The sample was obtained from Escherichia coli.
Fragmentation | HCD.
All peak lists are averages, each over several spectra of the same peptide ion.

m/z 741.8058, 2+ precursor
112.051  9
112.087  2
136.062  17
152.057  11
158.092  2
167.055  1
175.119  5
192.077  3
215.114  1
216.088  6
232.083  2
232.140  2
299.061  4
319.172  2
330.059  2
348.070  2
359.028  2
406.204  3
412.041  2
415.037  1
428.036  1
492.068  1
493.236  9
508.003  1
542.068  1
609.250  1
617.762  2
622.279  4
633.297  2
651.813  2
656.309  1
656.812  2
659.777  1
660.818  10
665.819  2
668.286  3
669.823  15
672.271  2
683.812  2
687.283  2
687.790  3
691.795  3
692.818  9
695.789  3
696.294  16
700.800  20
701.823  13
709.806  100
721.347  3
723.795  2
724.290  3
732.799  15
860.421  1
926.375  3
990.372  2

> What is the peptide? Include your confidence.
1. M(+15.99)TNY(+79.97)RVESSSGR	0.95

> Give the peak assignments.
imm R-NH3 112.087
y1-NH3 158.092
y1 175.119
y2-NH3 215.114
y2 232.140
y3 319.172
y4 406.204
y5 493.236
y10-NH3++ 609.250
y10++ 617.762
y6 622.279
y11-NH3++ 659.777
y11++ 668.286
precursor-H3PO4++ 692.818
precursor-CH4SO++ 709.806
y7 721.347
precursor-H2O++ 732.799
y8-NH3 860.421
b7-CH4SO 926.375
b7 990.372

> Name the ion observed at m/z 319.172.
m/z: 319.172 | Ion: y3 | Description: the last 3 residues (SGR), charge 1+

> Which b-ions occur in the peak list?
b7.

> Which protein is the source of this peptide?
Divalent metal cation transporter MntH (mntH, P0A769), residues 1 to 12.

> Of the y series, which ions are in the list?
y1, y2, y3, y4, y5, y6, y7, y10 and y11.